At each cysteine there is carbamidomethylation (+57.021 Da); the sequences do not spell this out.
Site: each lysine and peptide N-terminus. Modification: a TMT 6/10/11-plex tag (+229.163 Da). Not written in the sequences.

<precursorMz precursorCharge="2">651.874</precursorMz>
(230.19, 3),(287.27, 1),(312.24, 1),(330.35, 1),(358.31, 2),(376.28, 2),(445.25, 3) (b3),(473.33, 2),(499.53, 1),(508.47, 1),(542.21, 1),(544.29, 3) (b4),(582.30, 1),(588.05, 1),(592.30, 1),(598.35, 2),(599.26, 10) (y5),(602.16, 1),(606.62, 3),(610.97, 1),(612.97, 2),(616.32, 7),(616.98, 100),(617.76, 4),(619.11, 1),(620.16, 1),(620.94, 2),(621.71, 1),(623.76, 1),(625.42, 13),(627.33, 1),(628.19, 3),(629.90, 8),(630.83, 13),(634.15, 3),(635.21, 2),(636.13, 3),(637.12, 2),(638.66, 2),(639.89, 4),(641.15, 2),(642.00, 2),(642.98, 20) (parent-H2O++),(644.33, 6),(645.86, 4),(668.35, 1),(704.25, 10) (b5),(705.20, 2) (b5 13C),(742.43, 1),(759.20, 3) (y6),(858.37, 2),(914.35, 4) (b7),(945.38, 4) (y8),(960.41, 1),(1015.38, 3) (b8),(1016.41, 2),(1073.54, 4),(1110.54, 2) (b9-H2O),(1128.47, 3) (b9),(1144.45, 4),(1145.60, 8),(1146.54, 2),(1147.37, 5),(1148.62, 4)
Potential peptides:
#1 GASVCPLTLR: 99%
Molecular formula: C53[13C]4H100N15[15N]O16S
Bond coverage: 7 of 9
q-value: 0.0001
Taxon: Mus musculus
Observed mass: 1301.733 Da
Stretches of unproven order: G1-A2, P6-L7

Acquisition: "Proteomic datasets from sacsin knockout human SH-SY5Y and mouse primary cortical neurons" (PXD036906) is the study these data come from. Sample origin: Mus musculus. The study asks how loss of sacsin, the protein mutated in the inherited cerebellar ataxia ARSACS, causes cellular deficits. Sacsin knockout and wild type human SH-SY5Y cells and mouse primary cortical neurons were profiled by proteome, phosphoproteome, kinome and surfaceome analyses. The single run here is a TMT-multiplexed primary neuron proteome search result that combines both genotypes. Protease used: trypsin. MS2 fragmentation method: CID. Fragment masses are of low resolution, good to about 0.5 m/z.